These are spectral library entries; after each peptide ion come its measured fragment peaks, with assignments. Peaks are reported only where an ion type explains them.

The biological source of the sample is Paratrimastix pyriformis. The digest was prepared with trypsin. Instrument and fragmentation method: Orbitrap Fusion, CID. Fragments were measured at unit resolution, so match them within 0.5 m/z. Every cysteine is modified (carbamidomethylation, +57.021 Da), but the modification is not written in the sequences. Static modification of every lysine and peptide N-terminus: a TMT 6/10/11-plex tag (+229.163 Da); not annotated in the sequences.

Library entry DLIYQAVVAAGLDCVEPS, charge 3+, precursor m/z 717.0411
203.15:45.5 [y2+]
571.41:15.0 [b3+]
602.31:81.9 [b9++]
637.48:100.0 [b10++]
665.80:40.8 [b11++]
706.09:28.6 [y6+]
819.29:14.1 [y7+]
860.11:8.2 [b14++]
876.44:56.8 [y8+]
877.39:28.7 [y8+ isotope]
933.48:12.0 [b6+]
973.93:38.8 [b16++]
1032.68:20.0 [b7+]
1131.72:38.3 [b8+]
1202.70:18.7 [b9+]
Estimated confidence: 99%

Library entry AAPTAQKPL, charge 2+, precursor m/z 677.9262
273.28:7.8 [a1+]
301.32:26.5 [b1+]
344.40:10.6 [a2+]
372.31:36.2 [b2+]
563.83:100.0 [b7++]
570.41:4.8 [b4+]
586.33:5.3 [y3+]
641.38:6.3 [b5+]
668.93:15.5 [precursor-H2O++]
769.47:8.0 [b6+]
785.52:7.5 [y5+]
786.51:4.1 [y5+ isotope]
983.70:61.7 [y7+]
984.90:5.4 [y7+ isotope]
1054.66:13.7 [y8+]
Estimated confidence: 99%